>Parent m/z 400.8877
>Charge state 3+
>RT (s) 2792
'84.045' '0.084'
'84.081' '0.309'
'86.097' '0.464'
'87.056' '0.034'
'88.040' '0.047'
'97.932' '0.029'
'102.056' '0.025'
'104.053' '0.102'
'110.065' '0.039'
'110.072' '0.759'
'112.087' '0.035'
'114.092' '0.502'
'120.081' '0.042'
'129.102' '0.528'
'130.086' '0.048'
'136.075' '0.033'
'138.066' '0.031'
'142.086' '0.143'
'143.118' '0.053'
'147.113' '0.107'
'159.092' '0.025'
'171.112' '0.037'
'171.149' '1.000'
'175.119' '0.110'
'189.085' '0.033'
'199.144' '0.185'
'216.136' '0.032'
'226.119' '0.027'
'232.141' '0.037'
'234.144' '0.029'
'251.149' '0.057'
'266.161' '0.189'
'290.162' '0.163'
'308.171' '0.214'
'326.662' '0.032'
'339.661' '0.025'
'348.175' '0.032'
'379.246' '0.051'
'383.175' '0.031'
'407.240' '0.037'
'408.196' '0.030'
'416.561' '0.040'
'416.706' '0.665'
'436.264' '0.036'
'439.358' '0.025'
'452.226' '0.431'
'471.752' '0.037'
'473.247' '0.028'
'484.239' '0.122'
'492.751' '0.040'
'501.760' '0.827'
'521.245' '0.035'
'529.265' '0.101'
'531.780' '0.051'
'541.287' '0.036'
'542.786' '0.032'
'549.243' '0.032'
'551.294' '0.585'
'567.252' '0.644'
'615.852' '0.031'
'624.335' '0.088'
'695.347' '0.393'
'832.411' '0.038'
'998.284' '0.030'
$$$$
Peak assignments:
175.119 → y1 +R
232.141 → y2 +G
452.226 → y4 +GY
567.252 → y5 +N[Deamidated]
695.347 → y6 +K
348.175 → y6 2+
832.411 → y7 +H
416.706 → y7 2+
473.247 → y8 2+ +L
501.760 → y9 2+ +G
551.294 → y10 2+ +V
199.144 → b2 +VV
339.661 → y6-NH3 2+
408.196 → y7-NH3 2+
542.786 → y10-NH3 2+
171.149 → a2
143.118 → int(GL-CO)
171.112 → int(GL)
251.149 → int(LH)
266.161 → int(HK)
308.171 → int(GLH)
379.246 → int(LHK)
407.240 → int(VGLH)
436.264 → int(GLHK)
84.081 → imm(K-NH3)
86.097 → imm(L/I)
110.072 → imm(H)
112.087 → imm(R-NH3)
136.075 → imm(Y)
Candidate sequences:
  VVGLHKN[Deamidated]GYGR: 0.99
PTMs: deamidation on N7; Calculated monoisotopic mass: 1199.6411 Da; Error: +0.1 ppm; Share of listed intensity explained: 72%; Cleavages seen: 9 of 10; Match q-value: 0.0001

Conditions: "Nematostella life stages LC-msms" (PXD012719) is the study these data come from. Sample species: Nematostella vectensis. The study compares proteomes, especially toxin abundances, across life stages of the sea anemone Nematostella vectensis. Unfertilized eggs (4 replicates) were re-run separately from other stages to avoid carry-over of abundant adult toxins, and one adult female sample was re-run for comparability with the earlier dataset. The enzyme used for digestion was trypsin. Instrument: Q Exactive; fragmentation: HCD.